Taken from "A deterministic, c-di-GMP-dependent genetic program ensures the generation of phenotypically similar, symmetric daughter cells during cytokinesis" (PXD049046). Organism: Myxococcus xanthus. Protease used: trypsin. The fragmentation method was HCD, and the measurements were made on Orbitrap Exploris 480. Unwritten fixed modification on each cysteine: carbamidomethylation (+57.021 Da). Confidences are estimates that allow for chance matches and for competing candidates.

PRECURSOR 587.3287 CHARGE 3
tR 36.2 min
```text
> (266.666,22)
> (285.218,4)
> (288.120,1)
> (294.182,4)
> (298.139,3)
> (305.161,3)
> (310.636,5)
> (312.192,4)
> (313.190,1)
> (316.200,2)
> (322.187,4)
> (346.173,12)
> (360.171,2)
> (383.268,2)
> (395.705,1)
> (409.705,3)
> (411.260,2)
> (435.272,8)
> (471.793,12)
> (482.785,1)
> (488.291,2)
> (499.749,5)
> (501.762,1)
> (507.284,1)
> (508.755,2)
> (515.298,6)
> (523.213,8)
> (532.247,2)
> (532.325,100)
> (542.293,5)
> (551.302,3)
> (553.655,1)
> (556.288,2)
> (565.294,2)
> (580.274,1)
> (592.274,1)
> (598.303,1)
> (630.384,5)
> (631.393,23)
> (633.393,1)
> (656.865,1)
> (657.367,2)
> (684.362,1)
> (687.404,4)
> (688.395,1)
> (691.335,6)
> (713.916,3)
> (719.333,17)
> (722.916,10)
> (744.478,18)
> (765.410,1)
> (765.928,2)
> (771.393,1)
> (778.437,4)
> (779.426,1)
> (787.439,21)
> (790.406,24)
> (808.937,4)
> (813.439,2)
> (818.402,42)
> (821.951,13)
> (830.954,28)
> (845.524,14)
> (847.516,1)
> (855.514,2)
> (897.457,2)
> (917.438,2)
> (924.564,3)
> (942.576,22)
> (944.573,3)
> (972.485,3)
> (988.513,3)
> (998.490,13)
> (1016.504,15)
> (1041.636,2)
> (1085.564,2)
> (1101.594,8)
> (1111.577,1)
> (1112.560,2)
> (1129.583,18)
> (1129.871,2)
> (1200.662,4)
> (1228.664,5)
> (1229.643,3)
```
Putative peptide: not identified
Observed mass: 1758.964 Da